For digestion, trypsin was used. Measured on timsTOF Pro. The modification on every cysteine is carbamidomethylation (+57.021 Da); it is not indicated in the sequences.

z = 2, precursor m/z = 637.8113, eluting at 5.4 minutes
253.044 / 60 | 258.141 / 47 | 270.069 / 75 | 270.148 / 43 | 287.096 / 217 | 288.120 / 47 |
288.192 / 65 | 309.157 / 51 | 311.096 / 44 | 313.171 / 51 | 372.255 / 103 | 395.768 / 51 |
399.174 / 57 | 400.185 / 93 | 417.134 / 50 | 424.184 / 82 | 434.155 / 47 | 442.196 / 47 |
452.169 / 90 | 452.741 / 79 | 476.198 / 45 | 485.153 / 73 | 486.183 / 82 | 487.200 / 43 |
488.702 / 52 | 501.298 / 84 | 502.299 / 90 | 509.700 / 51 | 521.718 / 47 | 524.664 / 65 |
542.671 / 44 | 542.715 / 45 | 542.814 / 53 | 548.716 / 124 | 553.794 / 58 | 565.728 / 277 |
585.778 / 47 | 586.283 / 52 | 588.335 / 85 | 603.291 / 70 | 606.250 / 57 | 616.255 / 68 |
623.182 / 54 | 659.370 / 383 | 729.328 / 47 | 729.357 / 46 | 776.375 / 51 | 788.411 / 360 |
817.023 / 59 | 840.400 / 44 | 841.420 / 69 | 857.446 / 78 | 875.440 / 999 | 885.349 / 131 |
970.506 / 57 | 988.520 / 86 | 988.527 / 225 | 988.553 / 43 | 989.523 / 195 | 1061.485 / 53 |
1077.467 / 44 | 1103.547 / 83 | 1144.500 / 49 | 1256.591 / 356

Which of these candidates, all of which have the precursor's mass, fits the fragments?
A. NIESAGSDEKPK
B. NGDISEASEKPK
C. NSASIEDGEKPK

B = NGDISEASEKPK.

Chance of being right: 99%
Labelled peaks: 372.255 y3; 501.298 y4; 588.335 y5; 659.370 y6; 788.411 y7; 875.440 y8; 988.527 y9; 1103.547 y10; 287.096 b3; 400.185 b4; 616.255 b6; 857.446 y8-H2O; 970.506 y9-H2O; 270.069 b3-NH3; 885.349 b9-H2O; 989.523 y9 13C